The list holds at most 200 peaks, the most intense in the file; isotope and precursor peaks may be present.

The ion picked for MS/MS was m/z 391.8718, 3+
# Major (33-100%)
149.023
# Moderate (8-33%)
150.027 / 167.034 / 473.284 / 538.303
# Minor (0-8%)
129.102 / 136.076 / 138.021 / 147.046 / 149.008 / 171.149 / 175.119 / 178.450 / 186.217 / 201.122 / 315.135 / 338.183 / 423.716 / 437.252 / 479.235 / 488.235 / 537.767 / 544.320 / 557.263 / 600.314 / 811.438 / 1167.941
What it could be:
- VVEGNHTVYR (almost certain, 99%)
Theoretical neutral mass: 1172.5938 Da | Bonds covered: 7 of 9 | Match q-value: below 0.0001 | Observed mass: 1172.594 Da | Order taken from the database: G4-H6
What each peak is:
136.076	immonium Y
171.149	a2
175.119	y1
338.183	y2
423.716	y7++
437.252	y3
479.235	y8-H2O++
488.235	y8++
537.767	y9++
538.303	y4

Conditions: Origin (species): Mus musculus. The digestion used trypsin. MS2 spectra: HCD, acquired on Orbitrap Exploris 480.